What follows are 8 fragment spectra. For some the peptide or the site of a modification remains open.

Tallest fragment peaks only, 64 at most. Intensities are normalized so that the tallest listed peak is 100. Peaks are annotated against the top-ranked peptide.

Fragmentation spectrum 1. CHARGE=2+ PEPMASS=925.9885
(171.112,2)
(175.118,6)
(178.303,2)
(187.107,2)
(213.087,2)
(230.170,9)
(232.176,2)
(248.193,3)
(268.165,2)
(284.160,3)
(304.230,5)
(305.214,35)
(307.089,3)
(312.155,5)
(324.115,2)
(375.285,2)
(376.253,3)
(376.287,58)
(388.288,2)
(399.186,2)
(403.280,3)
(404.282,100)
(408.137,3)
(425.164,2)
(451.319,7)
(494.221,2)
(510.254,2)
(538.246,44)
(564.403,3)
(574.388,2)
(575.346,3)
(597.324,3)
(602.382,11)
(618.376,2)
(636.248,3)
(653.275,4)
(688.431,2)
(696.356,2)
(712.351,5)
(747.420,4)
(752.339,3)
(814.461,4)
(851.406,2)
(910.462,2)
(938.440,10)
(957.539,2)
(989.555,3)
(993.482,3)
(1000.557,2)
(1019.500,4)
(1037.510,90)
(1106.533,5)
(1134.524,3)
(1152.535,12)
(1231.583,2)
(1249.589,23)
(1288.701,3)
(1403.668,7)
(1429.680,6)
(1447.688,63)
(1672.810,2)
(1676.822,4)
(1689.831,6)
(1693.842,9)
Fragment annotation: y1 +R = 175.118, y2 +C[+45.9877] = 324.115, y3 +T = 425.164, y4 +L = 538.246, y5 +D = 653.275, y6 +V = 752.339, y7 +V = 851.406, y8 +S = 938.440, y9 +V = 1037.510, y10 +N[+0.9840] = 1152.535, y11 +P = 1249.589, y13 +PT = 1447.688, b1 +[+304.2071]-V = 404.282, b3 +PT = 602.382, b5 +PN[+0.9840] = 814.461, b7 +VS = 1000.557, y2-NH3 = 307.089, y3-NH3 = 408.137, y5-NH3 = 636.248, y9-H2O = 1019.500, y9-H2O²⁺ = 510.254, y10-H2O = 1134.524, y11-H2O = 1231.583, y13-H2O = 1429.680, a1 = 376.287, a3 = 574.388, int. VS = 187.107, int. PN[+0.9840] = 213.087, int. PN[+0.9840]V = 312.155, int. PN[+0.9840]VS = 399.186, int. PN[+0.9840]VSVV = 597.324, whole tag = 305.214
Candidate: [+304.2071]-VPTPN[+0.9840]VSVVDLTC[+45.9877]R (probable)

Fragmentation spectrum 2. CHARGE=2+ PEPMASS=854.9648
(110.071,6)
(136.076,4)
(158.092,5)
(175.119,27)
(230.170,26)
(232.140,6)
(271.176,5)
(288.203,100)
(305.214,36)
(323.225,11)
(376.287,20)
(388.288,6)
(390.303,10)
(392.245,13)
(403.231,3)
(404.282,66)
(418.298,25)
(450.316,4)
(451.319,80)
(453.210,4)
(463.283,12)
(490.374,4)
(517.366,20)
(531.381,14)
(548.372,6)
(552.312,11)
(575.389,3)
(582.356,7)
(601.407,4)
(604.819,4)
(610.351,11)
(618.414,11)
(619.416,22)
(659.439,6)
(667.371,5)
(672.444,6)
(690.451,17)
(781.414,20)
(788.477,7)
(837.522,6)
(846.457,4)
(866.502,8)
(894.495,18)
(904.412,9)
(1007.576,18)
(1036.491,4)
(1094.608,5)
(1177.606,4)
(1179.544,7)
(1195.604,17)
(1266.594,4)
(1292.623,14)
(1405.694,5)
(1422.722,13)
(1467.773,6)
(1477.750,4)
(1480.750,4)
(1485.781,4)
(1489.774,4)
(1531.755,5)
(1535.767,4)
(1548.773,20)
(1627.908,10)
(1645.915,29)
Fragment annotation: y1 +R = 175.119, y2 +L = 288.203, y3 +D = 403.231, b1 +(tmtpro)-L = 418.298, b2 +I = 531.381, b3 +Q = 659.439, b4 +E = 788.477, y1-NH3 = 158.092, y2-NH3 = 271.176, y7-NH3 = 904.412, a1 = 390.303, whole tag = 305.214
Candidate: (tmtpro)-LIQEW(diox)NSVDLR (probable)
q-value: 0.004 | Organism: Mus musculus

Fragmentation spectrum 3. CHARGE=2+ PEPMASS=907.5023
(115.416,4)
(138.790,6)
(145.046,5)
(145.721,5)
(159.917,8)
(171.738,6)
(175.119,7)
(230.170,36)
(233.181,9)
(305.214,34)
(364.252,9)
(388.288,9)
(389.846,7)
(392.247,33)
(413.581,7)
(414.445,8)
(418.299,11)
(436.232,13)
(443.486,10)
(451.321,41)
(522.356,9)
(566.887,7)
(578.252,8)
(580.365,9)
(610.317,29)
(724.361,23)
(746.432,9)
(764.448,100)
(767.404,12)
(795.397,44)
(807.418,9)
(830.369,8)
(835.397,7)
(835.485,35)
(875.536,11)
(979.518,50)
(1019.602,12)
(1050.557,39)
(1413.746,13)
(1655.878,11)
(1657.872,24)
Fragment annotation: y1 +K(tmtpro) = 451.321, y2 +E = 580.365, y4 +PS = 764.448, y5 +A = 835.485, y7 +LA = 1019.602, b1 +(tmtpro)-S = 392.247, b2 +W(diox) = 610.317, b3 +N = 724.361, b4 +A = 795.397, b6 +LA = 979.518, b7 +A = 1050.557, y4-H2O = 746.432, a1 = 364.252, a4 = 767.404, whole tag = 305.214
Candidate: (tmtpro)-SW(diox)NALAAPSEK(tmtpro) (probable)
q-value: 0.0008 | Organism: Mus musculus

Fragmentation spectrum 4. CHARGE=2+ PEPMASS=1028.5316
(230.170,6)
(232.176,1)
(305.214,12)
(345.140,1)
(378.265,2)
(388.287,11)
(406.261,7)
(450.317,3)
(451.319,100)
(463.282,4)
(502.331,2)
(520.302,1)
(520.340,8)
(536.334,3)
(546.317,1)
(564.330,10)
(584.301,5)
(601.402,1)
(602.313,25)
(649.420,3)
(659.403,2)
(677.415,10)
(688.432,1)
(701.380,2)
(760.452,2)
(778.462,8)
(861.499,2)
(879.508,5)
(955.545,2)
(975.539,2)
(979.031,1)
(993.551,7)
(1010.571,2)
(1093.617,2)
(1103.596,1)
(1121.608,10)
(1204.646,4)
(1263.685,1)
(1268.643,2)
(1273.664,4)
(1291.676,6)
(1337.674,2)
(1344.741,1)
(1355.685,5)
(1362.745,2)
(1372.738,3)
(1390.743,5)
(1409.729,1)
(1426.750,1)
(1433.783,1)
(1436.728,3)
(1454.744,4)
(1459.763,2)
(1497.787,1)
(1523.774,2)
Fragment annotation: y1 +K[+304.2071] = 451.319, y2 +C[+47.9847] = 602.313, y3 +V = 701.380, b1 +[+304.2071]-T = 406.261, b2 +G = 463.282, b3 +T = 564.330, b4 +L = 677.415, b5 +T = 778.462, b6 +T = 879.508, b7 +N = 993.551, b8 +Q = 1121.608, b9 +M[+15.9949] = 1268.643, b10 +S = 1355.685, b11 +V = 1454.744, y2-H2O = 584.301, b3-H2O = 546.317, b4-H2O = 659.403, b5-H2O = 760.452, b6-H2O = 861.499, b7-H2O = 975.539, b8-H2O = 1103.596, b9-CH4SO = 1204.646, b10-CH4SO = 1291.676, b10-H2O = 1337.674, b11-CH4SO = 1390.743, b11-H2O = 1436.728, a1 = 378.265, a3 = 536.334, a4 = 649.420, a8 = 1093.617, a11 = 1426.750, whole tag = 305.214
Candidate: [+304.2071]-TGTLTTNQM[+15.9949]SVC[+47.9847]K[+304.2071] (uncertain)

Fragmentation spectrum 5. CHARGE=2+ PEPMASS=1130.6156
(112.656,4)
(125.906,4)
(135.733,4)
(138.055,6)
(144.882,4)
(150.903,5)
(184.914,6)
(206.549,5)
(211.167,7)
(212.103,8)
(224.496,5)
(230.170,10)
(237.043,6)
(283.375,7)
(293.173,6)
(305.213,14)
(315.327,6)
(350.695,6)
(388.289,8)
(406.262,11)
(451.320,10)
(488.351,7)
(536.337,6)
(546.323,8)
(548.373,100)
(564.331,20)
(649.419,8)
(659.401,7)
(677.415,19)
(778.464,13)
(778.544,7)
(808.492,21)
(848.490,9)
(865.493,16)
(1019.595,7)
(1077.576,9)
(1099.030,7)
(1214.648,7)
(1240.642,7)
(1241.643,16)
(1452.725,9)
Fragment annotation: y1 +K(tmtpro) = 451.320, y2 +P = 548.373, y4 +PY = 808.492, y6 +PN = 1019.595, b1 +(tmtpro)-T = 406.262, b3 +GT = 564.331, b4 +I = 677.415, b5 +T = 778.464, b6 +S = 865.493, b8 +PD = 1077.576, b9 +Y = 1240.642, b3-H2O = 546.323, b4-H2O = 659.401, a3 = 536.337, a4 = 649.419, int. PN = 212.103, whole tag = 305.213, b9 iso1 = 1241.643
Candidate: (tmtpro)-TGTITSPDYPNPYPK(tmtpro) with an M+1 precursor (secure)
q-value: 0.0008 | Organism: Mus musculus

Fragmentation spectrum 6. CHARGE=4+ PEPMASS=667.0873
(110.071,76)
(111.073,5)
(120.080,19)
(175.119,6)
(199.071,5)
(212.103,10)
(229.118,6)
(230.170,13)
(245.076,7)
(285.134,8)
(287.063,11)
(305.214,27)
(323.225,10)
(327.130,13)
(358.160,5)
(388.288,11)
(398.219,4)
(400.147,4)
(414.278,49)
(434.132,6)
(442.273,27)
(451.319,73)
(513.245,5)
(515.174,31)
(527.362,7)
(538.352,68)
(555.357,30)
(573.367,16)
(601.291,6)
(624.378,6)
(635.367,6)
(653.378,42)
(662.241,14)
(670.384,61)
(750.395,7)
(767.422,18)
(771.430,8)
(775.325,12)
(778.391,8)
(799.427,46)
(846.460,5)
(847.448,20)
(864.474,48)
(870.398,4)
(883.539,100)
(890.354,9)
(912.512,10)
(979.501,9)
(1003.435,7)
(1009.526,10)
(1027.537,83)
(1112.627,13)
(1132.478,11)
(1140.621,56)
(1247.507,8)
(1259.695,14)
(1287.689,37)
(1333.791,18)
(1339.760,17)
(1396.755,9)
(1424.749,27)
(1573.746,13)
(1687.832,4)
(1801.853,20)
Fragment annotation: y1 +K[+304.2071] = 451.319, y2 +S = 538.352, y3 +D = 653.378, y4 +N = 767.422, y5 +P = 864.474, y6 +D = 979.501, b1 +[+304.2071]-H = 442.273, b2 +L = 555.357, b3 +N[+0.9840] = 670.384, b4 +E = 799.427, b5 +I = 912.512, b6 +D = 1027.537, b7 +L = 1140.621, b8 +F = 1287.689, b9 +H = 1424.749, b10 +C[+45.9877] = 1573.746, b12 +ID = 1801.853, b12³⁺ = 601.291, y3-H2O = 635.367, y4-NH3 = 750.395, y5-H2O = 846.460, y5-NH3 = 847.448, b6-H2O = 1009.526, a1 = 414.278, a2 = 527.362, a4 = 771.430, a7 = 1112.627, a8 = 1259.695, a9 = 1396.755, int. PN = 212.103, int. LN[+0.9840] = 229.118, int. N[+0.9840]E = 245.076, int. FH = 285.134, int. HC[+45.9877] = 287.063, int. DPN = 327.130, int. LN[+0.9840]E = 358.160, int. LFH = 398.219, int. HC[+45.9877]I = 400.147, int. FHC[+45.9877] = 434.132, int. DLFH = 513.245, int. HC[+45.9877]ID = 515.174, immonium H = 110.071, immonium F = 120.080, whole tag = 305.214, immonium H iso1 = 111.073
Candidate: [+304.2071]-HLN[+0.9840]EIDLFHC[+45.9877]IDPNDSK[+304.2071] (probable)
Organism: Mus musculus

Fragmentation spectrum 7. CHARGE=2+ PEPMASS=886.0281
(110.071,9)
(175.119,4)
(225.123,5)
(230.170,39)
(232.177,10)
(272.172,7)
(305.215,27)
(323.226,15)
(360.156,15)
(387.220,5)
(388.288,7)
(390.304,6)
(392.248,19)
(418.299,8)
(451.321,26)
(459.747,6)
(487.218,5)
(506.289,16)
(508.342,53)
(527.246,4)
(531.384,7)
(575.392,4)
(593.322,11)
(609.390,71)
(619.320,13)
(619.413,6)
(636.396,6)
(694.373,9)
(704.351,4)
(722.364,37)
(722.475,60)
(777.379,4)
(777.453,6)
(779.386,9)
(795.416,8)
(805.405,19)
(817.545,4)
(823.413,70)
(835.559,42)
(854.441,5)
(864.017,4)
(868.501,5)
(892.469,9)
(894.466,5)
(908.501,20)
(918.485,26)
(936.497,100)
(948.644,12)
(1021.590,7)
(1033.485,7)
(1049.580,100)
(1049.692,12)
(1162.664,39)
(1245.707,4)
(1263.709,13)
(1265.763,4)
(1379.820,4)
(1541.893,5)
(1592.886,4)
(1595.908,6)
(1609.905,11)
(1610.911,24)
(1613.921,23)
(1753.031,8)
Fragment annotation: y1 +K(tmtpro) = 451.321, y2 +G = 508.342, y3 +T = 609.390, y4 +I = 722.475, y5 +I = 835.559, y6 +I = 948.644, y7 +T = 1049.692, y9 +SE = 1265.763, y10 +N = 1379.820, b1 +(tmtpro)-S = 392.248, b2 +N = 506.289, b3 +S = 593.322, b4 +E = 722.364, b5 +T = 823.413, b6 +I = 936.497, b7 +I = 1049.580, b8 +I = 1162.664, b9 +T = 1263.709, y5-H2O = 817.545, b4-H2O = 704.351, b5-H2O = 805.405, b6-H2O = 918.485, b9-H2O = 1245.707, a4 = 694.373, a5 = 795.416, a6 = 908.501, a7 = 1021.590, whole tag = 305.215
Candidate: (tmtpro)-SNSETIIITGK(tmtpro) (secure)
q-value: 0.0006 | Organism: Mus musculus

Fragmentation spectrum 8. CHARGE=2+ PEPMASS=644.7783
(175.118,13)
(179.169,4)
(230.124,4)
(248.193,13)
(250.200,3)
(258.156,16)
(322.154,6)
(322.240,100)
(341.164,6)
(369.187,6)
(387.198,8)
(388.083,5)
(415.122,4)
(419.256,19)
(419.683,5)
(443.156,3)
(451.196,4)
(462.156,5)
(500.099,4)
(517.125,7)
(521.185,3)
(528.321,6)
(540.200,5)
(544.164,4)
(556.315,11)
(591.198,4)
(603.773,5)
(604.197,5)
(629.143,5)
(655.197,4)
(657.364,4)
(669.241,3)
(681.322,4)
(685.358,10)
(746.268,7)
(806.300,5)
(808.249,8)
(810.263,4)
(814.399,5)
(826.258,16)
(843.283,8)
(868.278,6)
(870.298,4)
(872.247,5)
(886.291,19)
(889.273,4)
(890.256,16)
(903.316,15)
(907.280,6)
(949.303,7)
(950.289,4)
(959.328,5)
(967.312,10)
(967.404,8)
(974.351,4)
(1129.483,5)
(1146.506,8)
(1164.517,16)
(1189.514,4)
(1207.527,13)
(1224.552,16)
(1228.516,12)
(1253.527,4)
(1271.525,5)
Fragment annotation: y1 +R = 175.118, y2 +M(ox) = 322.154, y3 +E = 451.196, y4 +E(al) = 604.197, y6 +HE = 870.298, b1 +(tmtpro)-N = 419.256, b2 +H = 556.315, b3 +E = 685.358, b4²⁺ +E(al) = 419.683, b5 +E = 967.404, y2-CH4SO = 258.156, y3-CH4SO = 387.198, y4-CH4SO = 540.200, y5-CH4SO = 669.241, y6-CH4SO = 806.300, a2 = 528.321, a3 = 657.364
Candidate: (tmtpro)-NHEEEM(ox)R + an aluminium ion in place of three protons (+23.958 Da) (site open) (probable)
Organism: Mus musculus

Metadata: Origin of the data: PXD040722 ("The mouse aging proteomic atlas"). The sample originates from Mus musculus. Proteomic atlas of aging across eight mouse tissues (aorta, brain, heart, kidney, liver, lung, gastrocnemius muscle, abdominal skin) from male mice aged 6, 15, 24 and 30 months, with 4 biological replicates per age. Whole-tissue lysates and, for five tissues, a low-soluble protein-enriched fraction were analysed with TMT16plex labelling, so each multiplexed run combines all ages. enzyme=trypsin. MS instrument: Orbitrap Fusion Lumos.